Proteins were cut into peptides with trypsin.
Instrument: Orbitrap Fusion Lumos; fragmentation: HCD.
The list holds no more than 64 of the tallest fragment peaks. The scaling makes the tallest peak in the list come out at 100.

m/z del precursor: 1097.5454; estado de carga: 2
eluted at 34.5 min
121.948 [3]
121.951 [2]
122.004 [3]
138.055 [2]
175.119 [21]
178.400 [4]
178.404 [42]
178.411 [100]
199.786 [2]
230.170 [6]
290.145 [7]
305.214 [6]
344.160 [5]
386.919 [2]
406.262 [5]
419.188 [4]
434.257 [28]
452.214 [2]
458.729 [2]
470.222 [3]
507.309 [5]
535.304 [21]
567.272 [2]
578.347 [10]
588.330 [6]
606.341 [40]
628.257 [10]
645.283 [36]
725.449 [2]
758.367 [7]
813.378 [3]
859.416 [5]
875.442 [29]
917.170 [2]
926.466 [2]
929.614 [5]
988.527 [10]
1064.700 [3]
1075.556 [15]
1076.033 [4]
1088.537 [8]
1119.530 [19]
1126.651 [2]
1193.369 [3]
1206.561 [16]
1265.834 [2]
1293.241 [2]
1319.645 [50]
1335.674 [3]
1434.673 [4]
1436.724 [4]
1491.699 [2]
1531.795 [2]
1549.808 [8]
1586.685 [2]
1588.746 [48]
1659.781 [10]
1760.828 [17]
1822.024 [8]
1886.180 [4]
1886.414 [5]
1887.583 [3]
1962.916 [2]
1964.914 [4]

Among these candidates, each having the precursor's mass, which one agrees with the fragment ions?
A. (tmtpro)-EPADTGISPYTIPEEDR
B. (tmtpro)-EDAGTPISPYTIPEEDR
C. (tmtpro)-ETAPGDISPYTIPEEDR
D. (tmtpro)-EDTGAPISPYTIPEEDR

Answer: C

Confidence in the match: 0.99
Ions assigned:
175.119  y1
290.145  y2
419.188  y3
645.283  y5
758.367  y6
859.416  y7
1119.530  y9
1206.561  y10
1319.645  y11
1434.673  y12
1491.699  y13
1588.746  y14
1659.781  y15
1760.828  y16
434.257  b1
535.304  b2
606.341  b3
875.442  b6
988.527  b7
1075.556  b8
1335.674  b10
1436.724  b11
1549.808  b12
628.257  y5-NH3
588.330  b3-H2O
1531.795  b12-H2O
406.262  a1
507.309  a2
578.347  a3
1088.537  precursor-H2O^2+
470.222  internal PGDIS
305.214  whole tag